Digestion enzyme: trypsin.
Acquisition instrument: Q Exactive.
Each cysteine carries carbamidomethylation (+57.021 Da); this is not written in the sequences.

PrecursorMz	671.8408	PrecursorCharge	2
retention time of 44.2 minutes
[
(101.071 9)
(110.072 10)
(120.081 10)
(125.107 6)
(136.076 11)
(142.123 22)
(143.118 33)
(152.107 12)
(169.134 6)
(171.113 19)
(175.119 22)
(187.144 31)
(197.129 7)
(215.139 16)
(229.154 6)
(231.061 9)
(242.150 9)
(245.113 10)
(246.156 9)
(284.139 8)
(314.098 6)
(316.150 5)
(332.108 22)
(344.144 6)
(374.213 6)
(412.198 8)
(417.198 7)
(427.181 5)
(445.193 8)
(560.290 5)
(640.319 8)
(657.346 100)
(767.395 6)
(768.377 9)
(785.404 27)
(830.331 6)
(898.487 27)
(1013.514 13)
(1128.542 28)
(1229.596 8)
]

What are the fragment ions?
101.071 [Imm-Q] | 175.119 [y1] | 187.144 [a2] | 197.129 [b2-18] | 215.139 [b2] | 231.061 [internal N(deam)D] | 242.150 [internal IQ] | 246.156 [y2] | 284.139 [internal PW] | 314.098 [internal TN(deam)D-18] | 332.108 [internal TN(deam)D] | 344.144 [internal N(deam)DI] | 374.213 [y3] | 412.198 [internal QPW] | 417.198 [a4] | 427.181 [b4-18] | 445.193 [b4] | 560.290 [y4] | 640.319 [y5-17] | 657.346 [y5] | 768.377 [y6-17] | 785.404 [y6] | 898.487 [y7] | 1013.514 [y8] | 1128.542 [y9] | 1229.596 [y10]

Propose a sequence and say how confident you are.
LTN(deam)DIQPWQAR (secure, 99%)